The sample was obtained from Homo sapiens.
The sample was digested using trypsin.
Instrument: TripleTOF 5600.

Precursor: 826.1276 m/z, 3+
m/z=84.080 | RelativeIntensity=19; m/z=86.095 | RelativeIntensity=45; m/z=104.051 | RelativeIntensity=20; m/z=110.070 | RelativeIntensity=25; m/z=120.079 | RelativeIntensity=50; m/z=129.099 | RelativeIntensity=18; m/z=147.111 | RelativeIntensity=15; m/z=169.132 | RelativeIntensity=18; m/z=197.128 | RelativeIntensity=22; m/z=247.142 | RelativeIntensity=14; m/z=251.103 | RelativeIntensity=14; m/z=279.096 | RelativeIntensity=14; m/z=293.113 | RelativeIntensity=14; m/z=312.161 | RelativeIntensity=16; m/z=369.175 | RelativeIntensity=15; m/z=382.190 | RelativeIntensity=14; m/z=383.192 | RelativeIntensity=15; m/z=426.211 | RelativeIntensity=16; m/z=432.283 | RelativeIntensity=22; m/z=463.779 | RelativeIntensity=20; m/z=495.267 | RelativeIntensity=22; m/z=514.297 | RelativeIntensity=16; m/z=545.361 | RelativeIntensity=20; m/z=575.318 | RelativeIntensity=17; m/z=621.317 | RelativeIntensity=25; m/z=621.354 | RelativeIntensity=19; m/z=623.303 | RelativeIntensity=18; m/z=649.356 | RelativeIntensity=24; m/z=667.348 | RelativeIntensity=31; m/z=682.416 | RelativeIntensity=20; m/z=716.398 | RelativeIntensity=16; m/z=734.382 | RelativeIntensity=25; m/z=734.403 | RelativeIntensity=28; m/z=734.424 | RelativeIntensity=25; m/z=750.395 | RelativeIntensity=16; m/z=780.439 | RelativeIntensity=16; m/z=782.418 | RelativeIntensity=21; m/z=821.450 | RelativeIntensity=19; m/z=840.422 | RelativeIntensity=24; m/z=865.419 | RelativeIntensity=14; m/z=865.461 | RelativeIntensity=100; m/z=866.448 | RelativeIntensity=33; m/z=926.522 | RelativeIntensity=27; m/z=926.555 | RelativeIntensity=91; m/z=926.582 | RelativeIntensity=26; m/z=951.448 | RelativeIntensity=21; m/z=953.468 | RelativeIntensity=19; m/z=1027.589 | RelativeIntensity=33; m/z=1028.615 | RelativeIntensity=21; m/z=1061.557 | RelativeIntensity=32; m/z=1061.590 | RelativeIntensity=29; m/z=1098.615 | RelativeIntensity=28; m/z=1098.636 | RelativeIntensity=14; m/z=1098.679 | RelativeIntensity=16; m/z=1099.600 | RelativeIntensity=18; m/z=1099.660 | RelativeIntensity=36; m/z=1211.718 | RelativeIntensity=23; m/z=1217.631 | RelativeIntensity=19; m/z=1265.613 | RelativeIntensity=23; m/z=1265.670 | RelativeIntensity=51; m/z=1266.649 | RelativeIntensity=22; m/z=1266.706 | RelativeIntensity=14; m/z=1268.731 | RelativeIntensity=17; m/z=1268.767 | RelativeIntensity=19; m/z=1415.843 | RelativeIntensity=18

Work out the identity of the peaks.
- 865.461: b7
- 926.555: y8
- 1265.670: b11
- 120.079: imm. F
- 86.095: imm. L/I
- 1027.589: y9
- 1061.557: b9
- 667.348: internal PFHIAT
- 734.403: b6
- 110.070: imm. H
- 621.317: b5
- 1211.718: y11
- 495.267: internal PFHI
- 432.283: y4
- 197.128: internal PV
- 463.779: y8^2
- 104.051: imm. M
- 682.416: y6
- 545.361: y5
- 84.080: imm. K-NH3
- 169.132: internal PV-CO
- 1268.731: y12
- 514.297: y9^2
- 716.398: b6-H2O
- 147.111: y1
- 1098.636: y10
- 247.142: internal VF
- 293.113: internal YE

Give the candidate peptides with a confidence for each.
1. KYETVIMPVFGIATPFHIATIK, probability 99%